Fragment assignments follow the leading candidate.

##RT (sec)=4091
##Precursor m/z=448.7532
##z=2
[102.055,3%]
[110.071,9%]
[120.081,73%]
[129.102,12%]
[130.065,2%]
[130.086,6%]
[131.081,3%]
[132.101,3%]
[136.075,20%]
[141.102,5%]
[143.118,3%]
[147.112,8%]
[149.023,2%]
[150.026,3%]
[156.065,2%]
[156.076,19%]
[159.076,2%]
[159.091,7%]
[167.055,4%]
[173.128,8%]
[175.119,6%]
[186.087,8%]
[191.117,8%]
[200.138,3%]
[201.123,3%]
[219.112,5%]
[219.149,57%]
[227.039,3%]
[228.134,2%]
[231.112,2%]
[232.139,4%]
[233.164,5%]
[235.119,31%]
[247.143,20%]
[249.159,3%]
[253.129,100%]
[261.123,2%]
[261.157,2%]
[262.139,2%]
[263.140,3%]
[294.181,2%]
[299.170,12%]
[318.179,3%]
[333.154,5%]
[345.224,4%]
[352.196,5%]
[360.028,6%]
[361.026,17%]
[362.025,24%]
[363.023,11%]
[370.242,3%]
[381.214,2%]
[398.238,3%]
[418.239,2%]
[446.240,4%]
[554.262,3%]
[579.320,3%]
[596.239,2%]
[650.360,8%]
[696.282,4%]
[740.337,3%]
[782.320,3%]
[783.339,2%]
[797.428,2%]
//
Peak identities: 110.07 (imm. H), 120.08 (imm. F), 156.08 (y_1), 186.09 (internal AN), 191.12 (internal FA-CO), 200.14 (internal NL-CO), 219.11 (internal FA), 219.15 (a_2), 228.13 (internal NL), 235.12 (y_2-H2O), 247.14 (b_2), 253.13 (y_2), 299.17 (internal ANL), 318.18 (b_3), 333.15 (internal FAN), 352.20 (y_3), 398.24 (internal ANLV), 446.24 (internal FANL), 579.32 (y_5), 650.36 (y_6), 797.43 (y_7)
Possible identities: {"VFANLVPH": 0.98}
Precursor mass error: +0.3 ppm | Cleavages seen: 6 of 7 | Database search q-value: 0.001 | Taxon: Marchantia polymorpha | Neutral mass: 895.492 Da | Specificity: one end was not made by the enzyme | Stretches of unproven order: N4-L5

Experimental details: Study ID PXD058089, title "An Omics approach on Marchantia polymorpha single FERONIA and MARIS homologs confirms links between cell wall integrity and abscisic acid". The origin of the sample is Marchantia polymorpha. Sample details: run type: fraction series; material: thallus with rhizoids; pooled conditions: Tak-1, Tak-2, Mpfer-1, Mpmri-1; extract: strong cation exchange fractionation; fraction: SCX fraction 8. Proteins were cut into peptides with trypsin. Instrument: Q Exactive Plus (fragmentation by HCD).